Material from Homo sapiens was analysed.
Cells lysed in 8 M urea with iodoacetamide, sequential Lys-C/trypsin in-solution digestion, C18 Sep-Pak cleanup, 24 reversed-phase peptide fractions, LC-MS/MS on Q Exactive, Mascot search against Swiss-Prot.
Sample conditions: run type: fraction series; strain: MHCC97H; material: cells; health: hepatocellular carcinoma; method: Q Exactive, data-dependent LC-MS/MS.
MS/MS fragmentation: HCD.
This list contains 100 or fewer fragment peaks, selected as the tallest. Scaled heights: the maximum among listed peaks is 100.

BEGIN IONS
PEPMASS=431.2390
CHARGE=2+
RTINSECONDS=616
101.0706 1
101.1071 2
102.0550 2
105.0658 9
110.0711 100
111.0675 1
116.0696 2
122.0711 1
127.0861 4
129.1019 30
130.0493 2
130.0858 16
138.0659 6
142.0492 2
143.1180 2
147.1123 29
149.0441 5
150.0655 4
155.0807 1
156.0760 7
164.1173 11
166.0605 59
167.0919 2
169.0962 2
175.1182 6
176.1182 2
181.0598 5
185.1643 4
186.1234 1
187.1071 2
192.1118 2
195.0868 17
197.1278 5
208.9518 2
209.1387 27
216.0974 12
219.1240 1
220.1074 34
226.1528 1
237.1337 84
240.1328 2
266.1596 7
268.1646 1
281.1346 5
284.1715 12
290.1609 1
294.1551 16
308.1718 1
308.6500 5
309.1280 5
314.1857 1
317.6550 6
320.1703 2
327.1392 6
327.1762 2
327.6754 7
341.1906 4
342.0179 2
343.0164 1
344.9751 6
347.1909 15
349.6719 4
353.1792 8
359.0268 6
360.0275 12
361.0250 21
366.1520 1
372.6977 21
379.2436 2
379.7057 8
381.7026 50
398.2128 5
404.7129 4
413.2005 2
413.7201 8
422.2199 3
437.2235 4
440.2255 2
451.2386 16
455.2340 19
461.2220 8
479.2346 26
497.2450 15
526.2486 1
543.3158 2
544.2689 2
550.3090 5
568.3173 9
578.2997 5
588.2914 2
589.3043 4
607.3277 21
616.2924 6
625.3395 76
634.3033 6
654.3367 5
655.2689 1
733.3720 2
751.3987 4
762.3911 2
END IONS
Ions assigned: 147.1123 y1; 284.1715 y2; 341.1906 y3; 398.2128 y4; 455.2340 y5; 568.3173 y6; 625.3395 y7; 762.3911 y8; 381.7026 y8++; 237.1337 b2; 294.1551 b3; 578.2997 b7; 129.1019 y1-H2O; 130.0858 y1-NH3; 219.1240 b2-H2O; 209.1387 a2; 266.1596 a3; 550.3090 a7; 167.0919 internal-HG-CO; 195.0868 internal-HG; 308.1718 internal-HGI; 309.1280 internal-GGGH; 101.1071 imm(K); 110.0711 imm(H)
Matches:
* VHGIGGGHK - 99%
Calculated mass: 860.4617 Da
Precursor mass error: +2.0 ppm
Explained intensity: 52%
Protein: Large ribosomal subunit protein uL2m (MRPL2, Q5T653)
Position in protein: 93-101
Species: Homo sapiens
Measured neutral mass: 860.463 Da
Order taken from the database: none